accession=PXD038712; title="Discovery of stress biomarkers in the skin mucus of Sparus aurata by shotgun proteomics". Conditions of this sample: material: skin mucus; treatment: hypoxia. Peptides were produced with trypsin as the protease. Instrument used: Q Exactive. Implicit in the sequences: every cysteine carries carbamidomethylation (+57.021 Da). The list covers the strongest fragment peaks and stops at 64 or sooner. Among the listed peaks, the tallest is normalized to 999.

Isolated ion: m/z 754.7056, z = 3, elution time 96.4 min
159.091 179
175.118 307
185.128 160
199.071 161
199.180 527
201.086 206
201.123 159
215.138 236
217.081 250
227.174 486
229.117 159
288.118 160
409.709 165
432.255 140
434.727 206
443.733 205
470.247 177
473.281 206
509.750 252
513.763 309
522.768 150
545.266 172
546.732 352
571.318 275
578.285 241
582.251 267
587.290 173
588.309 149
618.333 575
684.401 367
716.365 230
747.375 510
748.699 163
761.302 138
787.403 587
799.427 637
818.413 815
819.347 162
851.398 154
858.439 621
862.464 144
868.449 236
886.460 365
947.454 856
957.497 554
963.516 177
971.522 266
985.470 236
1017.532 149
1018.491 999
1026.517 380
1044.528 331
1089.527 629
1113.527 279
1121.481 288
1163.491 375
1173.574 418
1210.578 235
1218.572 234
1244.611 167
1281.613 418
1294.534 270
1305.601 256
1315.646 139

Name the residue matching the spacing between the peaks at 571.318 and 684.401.
A gap of 113.083 fits leucine or isoleucine (L/I), residue mass 113.084.

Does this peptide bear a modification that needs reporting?
No, there is none to report.

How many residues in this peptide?
Residues: 20.

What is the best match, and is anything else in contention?
  TRLEALDSASEAAEAEWREK [near certain, 99%]

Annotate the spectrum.
159.091: W immonium, 185.128: AL internal, 199.071: SE-H2O internal, 201.086: EA internal, 201.123: LD-CO internal, 217.081: SE internal, 229.117: LD internal, 288.118: ASE internal, 409.709: y6^2+, 432.255: y3, 434.727: b8-H2O^2+, 443.733: b8^2+, 470.247: b9-H2O^2+, 509.750: y8^2+, 513.763: b10-H2O^2+, 522.768: b10^2+, 545.266: y9^2+, 571.318: b5, 578.285: b11-H2O^2+, 587.290: b11^2+, 618.333: y4, 684.401: b6, 747.375: y5, 748.699: precursor-H2O^3+, 799.427: b7, 818.413: y6, 868.449: b8-H2O, 886.460: b8, 947.454: y7, 957.497: b9, 985.470: b18-NH3^2+, 1018.491: y8, 1026.517: b10-H2O, 1044.528: b10, 1089.527: y9, 1173.574: b11, 1218.572: y10, 1244.611: b12, 1305.601: y11, 1315.646: b13

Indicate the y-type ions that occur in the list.
y3, y4, y5, y6, y7, y8, y9, y10 and y11.